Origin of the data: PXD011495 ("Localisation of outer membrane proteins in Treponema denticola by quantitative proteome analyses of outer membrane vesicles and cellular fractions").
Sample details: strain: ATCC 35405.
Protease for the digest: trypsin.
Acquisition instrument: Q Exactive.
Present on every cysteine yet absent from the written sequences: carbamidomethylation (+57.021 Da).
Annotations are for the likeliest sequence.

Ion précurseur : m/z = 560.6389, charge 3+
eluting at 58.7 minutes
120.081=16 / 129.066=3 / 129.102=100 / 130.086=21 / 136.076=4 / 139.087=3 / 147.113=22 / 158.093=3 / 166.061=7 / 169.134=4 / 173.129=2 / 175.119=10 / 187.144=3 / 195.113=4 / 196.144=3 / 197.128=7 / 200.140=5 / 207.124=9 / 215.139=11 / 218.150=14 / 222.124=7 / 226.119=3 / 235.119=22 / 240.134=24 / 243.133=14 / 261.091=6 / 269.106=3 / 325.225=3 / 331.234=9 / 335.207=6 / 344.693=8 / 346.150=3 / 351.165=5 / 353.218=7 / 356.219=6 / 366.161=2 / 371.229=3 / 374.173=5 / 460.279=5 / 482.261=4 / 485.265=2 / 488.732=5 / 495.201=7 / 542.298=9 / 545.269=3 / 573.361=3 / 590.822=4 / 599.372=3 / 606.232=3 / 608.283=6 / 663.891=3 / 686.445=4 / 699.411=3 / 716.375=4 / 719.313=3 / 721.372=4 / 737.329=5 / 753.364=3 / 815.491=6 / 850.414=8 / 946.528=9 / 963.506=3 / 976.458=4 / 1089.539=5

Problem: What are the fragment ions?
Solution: 147.11 y1 +K, 218.15 y2 +A, 331.23 y3 +L, 460.28 y4 +E, 573.36 y5 +I, 686.45 y6 +I, 815.49 y7 +E, 946.53 y8 +M, 542.30 y9++ +H, 590.82 y10++ +P, 371.23 b3 +EKI, 129.10 y1-H2O, 130.09 y1-NH3, 200.14 y2-H2O, 240.13 b2-H2O, 353.22 b3-H2O, 482.26 b4-H2O, 716.38 b6-H2O, 976.46 b8-H2O, 488.73 b8-H2O++, 1089.54 b9-H2O, 545.27 b9-H2O++, 356.22 int. EII, 366.16 int. PHM, 374.17 int. MEI, 485.27 int. EIIE, 495.20 int. EPHM, 608.28 int. PHMEI, 721.37 int. PHMEII

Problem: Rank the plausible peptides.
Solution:
* EKIEPHMEIIELAK	very strong

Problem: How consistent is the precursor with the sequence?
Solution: The theoretical m/z is 560.6394, which gives an error of -0.9 ppm.